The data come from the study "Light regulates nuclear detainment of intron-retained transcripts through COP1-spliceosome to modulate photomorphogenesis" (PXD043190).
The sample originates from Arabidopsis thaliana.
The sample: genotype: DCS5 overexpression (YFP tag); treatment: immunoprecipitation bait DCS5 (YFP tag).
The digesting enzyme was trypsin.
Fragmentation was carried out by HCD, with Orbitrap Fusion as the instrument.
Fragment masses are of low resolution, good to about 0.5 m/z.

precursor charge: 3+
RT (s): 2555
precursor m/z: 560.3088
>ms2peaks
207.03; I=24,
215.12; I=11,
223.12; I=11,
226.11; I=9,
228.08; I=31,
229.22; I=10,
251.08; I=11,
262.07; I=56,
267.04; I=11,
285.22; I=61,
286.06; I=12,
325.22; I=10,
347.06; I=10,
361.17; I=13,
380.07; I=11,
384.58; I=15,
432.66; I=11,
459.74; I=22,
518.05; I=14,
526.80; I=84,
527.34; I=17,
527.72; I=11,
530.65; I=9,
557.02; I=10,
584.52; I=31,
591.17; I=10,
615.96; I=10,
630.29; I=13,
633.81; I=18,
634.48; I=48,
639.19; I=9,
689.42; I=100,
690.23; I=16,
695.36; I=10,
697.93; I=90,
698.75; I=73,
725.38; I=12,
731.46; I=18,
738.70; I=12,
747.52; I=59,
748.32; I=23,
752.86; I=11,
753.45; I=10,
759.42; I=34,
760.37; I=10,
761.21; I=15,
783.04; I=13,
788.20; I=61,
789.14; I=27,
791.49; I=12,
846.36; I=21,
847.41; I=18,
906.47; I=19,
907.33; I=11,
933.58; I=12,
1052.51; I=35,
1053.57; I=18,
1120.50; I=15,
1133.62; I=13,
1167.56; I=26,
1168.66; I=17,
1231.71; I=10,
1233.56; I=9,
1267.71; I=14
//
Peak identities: 262.07 y2 +DK, 361.17 y3 +V, 1052.51 y9, 526.80 y9^2+, 1167.56 y10 +D, 584.52 y10^2+, 633.81 y11^2+ +V, 697.93 y12^2+ +Q, 747.52 y13^2+ +V, 783.04 y14^2+ +A, 285.22 b3 +NAV, 267.04 b3-H2O, 1053.57 y9 iso1, 1168.66 y10 iso1
Assignment: NAVQVDPERPVLVDK
Confidence in the match: 0.99
Modified residues: none; Chemical formula: C73H123N21O24; Monoisotopic mass: 1677.9050 Da; Intensity explained: 36%; Bond coverage: 8 of 14; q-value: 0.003; Precursor neutral mass: 1677.905 Da